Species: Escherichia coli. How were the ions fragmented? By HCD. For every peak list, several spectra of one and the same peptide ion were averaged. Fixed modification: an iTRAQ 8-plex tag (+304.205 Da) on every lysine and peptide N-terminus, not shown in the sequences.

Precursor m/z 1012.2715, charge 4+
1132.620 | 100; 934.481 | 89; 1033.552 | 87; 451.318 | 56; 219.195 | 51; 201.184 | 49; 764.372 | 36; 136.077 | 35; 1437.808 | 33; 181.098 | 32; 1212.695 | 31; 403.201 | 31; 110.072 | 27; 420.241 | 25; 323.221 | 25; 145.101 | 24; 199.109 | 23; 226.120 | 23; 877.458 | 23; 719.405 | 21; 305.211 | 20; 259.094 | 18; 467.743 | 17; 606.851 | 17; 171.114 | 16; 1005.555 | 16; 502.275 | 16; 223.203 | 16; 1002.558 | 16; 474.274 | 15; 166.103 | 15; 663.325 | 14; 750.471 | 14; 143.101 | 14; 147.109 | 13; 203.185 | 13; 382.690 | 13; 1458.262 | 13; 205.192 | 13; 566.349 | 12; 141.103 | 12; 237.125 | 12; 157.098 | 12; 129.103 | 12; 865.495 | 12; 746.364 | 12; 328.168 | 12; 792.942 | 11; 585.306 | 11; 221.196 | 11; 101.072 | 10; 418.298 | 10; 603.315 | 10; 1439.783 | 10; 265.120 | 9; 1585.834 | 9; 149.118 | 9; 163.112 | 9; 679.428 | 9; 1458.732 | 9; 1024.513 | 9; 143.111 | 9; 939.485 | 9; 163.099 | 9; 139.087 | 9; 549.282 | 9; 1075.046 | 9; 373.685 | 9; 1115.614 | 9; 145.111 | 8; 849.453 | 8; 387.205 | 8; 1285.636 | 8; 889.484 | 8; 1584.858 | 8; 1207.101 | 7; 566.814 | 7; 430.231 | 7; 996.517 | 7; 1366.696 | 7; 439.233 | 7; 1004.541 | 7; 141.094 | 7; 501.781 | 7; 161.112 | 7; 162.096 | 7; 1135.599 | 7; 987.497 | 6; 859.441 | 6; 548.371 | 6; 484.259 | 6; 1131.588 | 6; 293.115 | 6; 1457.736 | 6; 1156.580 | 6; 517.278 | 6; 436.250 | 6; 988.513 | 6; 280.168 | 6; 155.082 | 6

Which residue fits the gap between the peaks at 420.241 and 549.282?
Peak-to-peak difference 129.041; matches glutamate (E), residue mass 129.043.

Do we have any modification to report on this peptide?
No.

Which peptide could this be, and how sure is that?
DENTIGVVPTFGVTYTGNYEFPQPLHDALDK
P(correct): 99%

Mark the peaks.
101.072 (imm(Q)), 110.072 (imm(H)), 129.103 (int(GV-CO)), 136.077 (imm(Y)), 157.098 (int(GV)), 171.114 (int(IG)), 181.098 (int(PT-H2O)), 199.109 (int(PT)), 226.120 (int(PQ)), 237.125 (int(TY-CO)), 265.120 (int(TY)), 293.115 (int(YE)), 305.211 (intact tag), 403.201 (int(PTFG)), 420.241 (b1), 436.250 (int(PQPL)), 451.318 (y1), 501.781 (y6 2+), 549.282 (b2), 566.349 (y2), 603.315 (int(PTFGVT)), 606.851 (y8 2+), 663.325 (b3), 679.428 (y3), 719.405 (y10 2+), 746.364 (b4-H2O), 750.471 (y4), 764.372 (b4), 792.942 (y11 2+), 849.453 (a5), 859.441 (b5-H2O), 865.495 (y5), 877.458 (b5), 934.481 (b6), 987.497 (y14-NH3 2+), 1002.558 (y6), 1005.555 (a7), 1024.513 (y15 2+), 1033.552 (b7), 1075.046 (y16 2+), 1132.620 (b8), 1156.580 (y17 2+), 1207.101 (y18 2+), 1212.695 (y8), 1437.808 (y10), 1457.736 (y23 2+), 1458.262 (y23 2+ isotope), 1584.858 (y11)

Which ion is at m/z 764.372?
The ion at m/z 764.372 is b4, corresponding to the first 4 residues (DENT), charge 1+.

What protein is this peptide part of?
Glutamate decarboxylase alpha (gadA, P69908), residues 199 to 229; it is shared, with other genes numbering 1.